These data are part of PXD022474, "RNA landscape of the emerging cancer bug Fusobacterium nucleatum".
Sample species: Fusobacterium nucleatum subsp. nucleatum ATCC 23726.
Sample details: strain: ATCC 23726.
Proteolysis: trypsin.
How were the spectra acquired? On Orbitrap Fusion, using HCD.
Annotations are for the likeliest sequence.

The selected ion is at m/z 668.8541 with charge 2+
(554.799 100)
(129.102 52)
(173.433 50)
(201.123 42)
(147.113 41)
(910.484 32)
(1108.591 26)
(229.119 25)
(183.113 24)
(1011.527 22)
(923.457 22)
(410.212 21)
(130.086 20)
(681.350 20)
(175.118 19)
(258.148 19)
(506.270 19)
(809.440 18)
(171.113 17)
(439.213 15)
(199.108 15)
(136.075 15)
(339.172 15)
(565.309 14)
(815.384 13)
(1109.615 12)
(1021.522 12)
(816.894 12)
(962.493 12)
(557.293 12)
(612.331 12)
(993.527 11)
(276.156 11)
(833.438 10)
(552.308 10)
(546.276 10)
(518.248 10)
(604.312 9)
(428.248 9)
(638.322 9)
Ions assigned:
ion	m/z
y1-H2O	129.10
y1-NH3	130.09
Imm-Y	136.08
y1	147.11
internal-PT-CO	171.11
internal-PT	199.11
a2	201.12
b2	229.12
y2-H2O	258.15
y2	276.16
internal-PTTK	428.25
y3	439.21
y8++	506.27
y9-NH3++	546.28
y4	552.31
y9++	554.80
internal-PTTKE	557.29
y5	681.35
y6	809.44
y7	910.48
y8-H2O	993.53
y8	1011.53
y9	1108.59
Best candidate: LDPTTKEIYEK, probability 0.99
Molecular formula: C60H97N13O21
Monoisotopic mass: 1335.6922 Da
Error: +1.1 ppm
Matched intensity: 67%
Protein: Formate acetyltransferase (pflB, D5RDZ7)
Location: 121-131
Species: Fusobacterium nucleatum
Precursor neutral mass: 1335.694 Da
Residues the ladder does not order: L1-D2